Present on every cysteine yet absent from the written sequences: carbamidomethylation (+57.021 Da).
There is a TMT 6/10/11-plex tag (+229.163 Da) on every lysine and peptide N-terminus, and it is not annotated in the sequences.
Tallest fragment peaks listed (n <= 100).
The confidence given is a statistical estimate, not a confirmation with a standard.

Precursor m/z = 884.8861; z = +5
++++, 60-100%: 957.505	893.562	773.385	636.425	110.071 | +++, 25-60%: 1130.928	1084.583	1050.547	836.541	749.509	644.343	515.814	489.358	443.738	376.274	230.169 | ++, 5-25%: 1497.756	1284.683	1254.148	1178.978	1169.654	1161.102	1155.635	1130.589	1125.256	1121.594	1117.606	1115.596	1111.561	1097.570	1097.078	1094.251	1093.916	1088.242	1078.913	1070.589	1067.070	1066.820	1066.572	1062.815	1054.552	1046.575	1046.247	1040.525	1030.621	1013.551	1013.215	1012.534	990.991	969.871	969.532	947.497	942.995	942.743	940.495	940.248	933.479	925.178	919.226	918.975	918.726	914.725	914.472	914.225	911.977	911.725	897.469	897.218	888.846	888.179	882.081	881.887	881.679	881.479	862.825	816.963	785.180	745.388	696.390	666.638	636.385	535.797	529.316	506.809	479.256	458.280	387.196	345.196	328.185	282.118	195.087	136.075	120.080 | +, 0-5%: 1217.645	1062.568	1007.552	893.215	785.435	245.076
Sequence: DLADELALVDVMEDKLKGEMMDLQHGSLFLK (prob. 99%)
Mods: only the fixed ones
Share of listed intensity explained: 69%
Bond coverage: 23 of 30
Species: Mus musculus
Measured neutral mass: 4419.394 Da
Stretches of unproven order: E13-D14, K15-K17, G18-D22
Peak labels: 376.274 [y1], 489.358 [y2], 636.425 [y3], 749.509 [y4], 836.541 [y5], 893.562 [y6], 1030.621 [y7], 515.814 [y7 2+], 636.385 [y9 2+], 888.179 [y17 3+], 969.532 [y19 3+], 1013.215 [y20 3+], 1046.247 [y21 3+], 1084.583 [y22 3+], 1117.606 [y23 3+], 1178.978 [y25 3+], 345.196 [b1], 458.280 [b2], 529.316 [b3], 644.343 [b4], 773.385 [b5], 957.505 [b7], 1070.589 [b8], 1169.654 [b9], 1284.683 [b10], 862.825 [b17 3+], 1050.547 [b22 3+], 1088.242 [b23 3+], 1130.928 [b24 3+], 506.809 [y7-H2O 2+], 745.388 [a5], 881.479 [precursor-NH3 5+], 195.087 [internal HG], 245.076 [internal DE], 282.118 [internal HGS], 328.185 [internal LVD], 110.071 [H immonium], 120.080 [F immonium], 230.169 [tag ion], 881.679 [precursor-NH3 5+ 13C], 881.887 [precursor-NH3 5+ 13C2], 882.081 [precursor-NH3 5+ 13C3], 969.871 [y19 3+ 13C], 1013.551 [y20 3+ 13C], 1046.575 [y21 3+ 13C]

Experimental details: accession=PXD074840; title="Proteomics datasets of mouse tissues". Organism: Mus musculus. Digestion protease: trypsin. Note that the data were acquired on Orbitrap Exploris 240 with HCD fragmentation.